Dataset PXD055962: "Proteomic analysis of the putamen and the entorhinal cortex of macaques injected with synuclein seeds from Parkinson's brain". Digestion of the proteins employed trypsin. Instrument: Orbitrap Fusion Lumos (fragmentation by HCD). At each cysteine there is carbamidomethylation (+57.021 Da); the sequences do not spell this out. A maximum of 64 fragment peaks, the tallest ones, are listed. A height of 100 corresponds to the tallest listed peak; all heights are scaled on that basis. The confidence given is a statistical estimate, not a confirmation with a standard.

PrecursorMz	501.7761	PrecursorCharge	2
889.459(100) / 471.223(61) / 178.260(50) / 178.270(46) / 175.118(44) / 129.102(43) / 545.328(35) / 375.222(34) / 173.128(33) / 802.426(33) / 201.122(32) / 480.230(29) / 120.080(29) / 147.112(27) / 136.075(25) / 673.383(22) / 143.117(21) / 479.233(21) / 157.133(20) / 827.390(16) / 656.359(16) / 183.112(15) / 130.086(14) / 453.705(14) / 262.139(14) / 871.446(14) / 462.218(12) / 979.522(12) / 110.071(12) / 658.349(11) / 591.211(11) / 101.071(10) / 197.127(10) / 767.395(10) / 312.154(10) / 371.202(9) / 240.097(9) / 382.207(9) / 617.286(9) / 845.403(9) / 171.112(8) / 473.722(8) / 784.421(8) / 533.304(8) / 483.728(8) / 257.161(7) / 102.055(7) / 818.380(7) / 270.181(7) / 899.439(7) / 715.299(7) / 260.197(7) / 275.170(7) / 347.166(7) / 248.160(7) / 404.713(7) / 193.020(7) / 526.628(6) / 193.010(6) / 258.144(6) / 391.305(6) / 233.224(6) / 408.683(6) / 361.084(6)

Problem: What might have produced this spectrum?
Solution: LSEQGILDK, very strong

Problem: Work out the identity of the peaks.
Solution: imm(Q) (101.071) | imm(E) (102.055) | y1-H2O (129.102) | y1-NH3 (130.086) | y1 (147.112) | a2 (173.128) | b2-H2O (183.112) | b2 (201.122) | y2 (262.139) | b3-H2O (312.154) | y3 (375.222) | y5 (545.328) | y6-NH3 (656.359) | y6 (673.383) | y7-H2O (784.421) | y7 (802.426) | y8-H2O (871.446) | y8 (889.459)

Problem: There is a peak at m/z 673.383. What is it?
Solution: The peak at m/z 673.383 is assigned to y6, which represents the last 6 residues (QGILDK), charge 1+.

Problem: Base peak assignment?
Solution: Identity of m/z 889.459: y8 - the last 8 residues (SEQGILDK), charge 1+.